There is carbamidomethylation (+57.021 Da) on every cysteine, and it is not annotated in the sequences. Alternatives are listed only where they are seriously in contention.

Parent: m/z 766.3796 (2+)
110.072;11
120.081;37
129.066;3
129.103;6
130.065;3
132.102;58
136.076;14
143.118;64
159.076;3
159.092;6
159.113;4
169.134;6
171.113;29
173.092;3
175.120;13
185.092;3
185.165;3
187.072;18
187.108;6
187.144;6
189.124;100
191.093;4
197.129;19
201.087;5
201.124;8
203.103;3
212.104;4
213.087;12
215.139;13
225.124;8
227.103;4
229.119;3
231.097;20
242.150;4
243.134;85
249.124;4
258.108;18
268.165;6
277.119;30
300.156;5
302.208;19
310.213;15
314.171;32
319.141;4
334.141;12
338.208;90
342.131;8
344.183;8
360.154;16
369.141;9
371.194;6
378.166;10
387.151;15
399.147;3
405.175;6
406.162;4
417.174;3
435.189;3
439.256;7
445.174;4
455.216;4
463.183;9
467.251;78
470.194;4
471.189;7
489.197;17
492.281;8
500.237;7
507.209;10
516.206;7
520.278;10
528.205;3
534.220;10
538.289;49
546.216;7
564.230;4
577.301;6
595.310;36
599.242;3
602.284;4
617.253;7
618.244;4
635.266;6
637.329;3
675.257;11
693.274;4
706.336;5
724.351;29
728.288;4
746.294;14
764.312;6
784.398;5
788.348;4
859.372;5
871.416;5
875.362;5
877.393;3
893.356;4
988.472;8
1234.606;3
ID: [Gln->pyro-Glu]-QILEAGEFETEIGL [99%]
PTMs: cyclisation to pyroglutamate on the N-terminus
Chemical formula: C69H106N14O25
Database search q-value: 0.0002
Protein: Dihydrolipoamide acetyltransferase component of pyruvate dehydrogenase complex (dlaT, A0ABY3Z7Y8)
Location: 596-609
Measured neutral mass: 1530.745 Da
Peak assignments: {"189.12": "y2", "338.21": "b3", "243.13": "LE internal", "467.25": "b4", "132.10": "y1", "538.29": "b5", "120.08": "Imm-F", "595.31": "b6", "314.17": "LEA internal", "277.12": "EF internal", "171.11": "y2-18", "724.35": "b7", "231.10": "ET internal", "197.13": "a2", "302.21": "y3", "187.07": "GE internal", "258.11": "EAG internal", "360.15": "FET-18 internal", "387.15": "EAGE internal", "310.21": "a3", "215.14": "LE-28 internal", "213.09": "ET-18 internal", "334.14": "GEF internal", "520.28": "b5-18", "507.21": "EFET internal", "378.17": "FET internal", "463.18": "GEFE internal", "225.12": "b2", "344.18": "TEI internal", "439.26": "a4", "577.30": "b6-18", "371.19": "LEAG internal", "405.18": "AGEF internal", "706.34": "b7-18", "871.42": "b8", "300.16": "EIG internal", "201.09": "EA internal", "406.16": "EFE internal", "249.12": "EF-28 internal", "203.10": "ET-28 internal", "129.07": "AG internal", "159.08": "GE-28 internal", "173.09": "EA-28 internal"}

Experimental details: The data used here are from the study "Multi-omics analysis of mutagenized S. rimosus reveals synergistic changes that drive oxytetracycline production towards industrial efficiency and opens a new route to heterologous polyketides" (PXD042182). In terms of species, the sample is from Streptomyces rimosus subsp. rimosus. The sample: material: cells. The proteins underwent trypsin digestion. Acquisition was done on Q Exactive HF. Fragment m/z values are singly charged equivalents where a charge could be assigned, and as recorded otherwise.